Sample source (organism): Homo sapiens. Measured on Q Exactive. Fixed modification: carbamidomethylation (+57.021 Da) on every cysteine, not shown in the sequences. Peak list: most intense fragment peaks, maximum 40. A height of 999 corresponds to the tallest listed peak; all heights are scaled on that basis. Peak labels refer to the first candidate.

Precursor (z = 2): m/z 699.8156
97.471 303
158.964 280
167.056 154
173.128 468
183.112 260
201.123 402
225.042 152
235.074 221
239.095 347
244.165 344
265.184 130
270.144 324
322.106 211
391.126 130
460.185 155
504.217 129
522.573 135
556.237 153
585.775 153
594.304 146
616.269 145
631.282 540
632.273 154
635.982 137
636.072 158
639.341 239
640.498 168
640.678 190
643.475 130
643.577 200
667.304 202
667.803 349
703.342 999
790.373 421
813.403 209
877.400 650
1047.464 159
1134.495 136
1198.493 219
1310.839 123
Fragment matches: 244.165 is y2 +PK, 703.342 is y6, 790.373 is y7 +S, 877.400 is y8 +S, 556.237 is y10²⁺ +SM[Oxidation], 1198.493 is y11 +S, 201.123 is b2 +VT, 639.341 is y6-CH4SO, 813.403 is y8-CH4SO, 1047.464 is y10-CH4SO, 1134.495 is y11-CH4SO, 183.112 is b2-H2O, 270.144 is b3-H2O, 504.217 is b5-H2O, 173.128 is a2, 667.803 is prec-CH4SO²⁺, 235.074 is int SM[Oxidation], 322.106 is int SSM[Oxidation], 460.185 is int PSM[Oxidation]Q
Rank 1: VTSSM[Oxidation]SSPSM[Oxidation]QPK (secure)
PTMs: oxidation on M5 and oxidation on M10
Precursor mass error: -0.0 ppm
Cleavages seen: 6 of 12
Protein: Liprin-alpha-1 (PPFIA1, Q13136)
Residues: 1166-1178
Species: Homo sapiens
Residues the ladder does not order: V1-T2, S4-M5, P8-Q11, P12-K13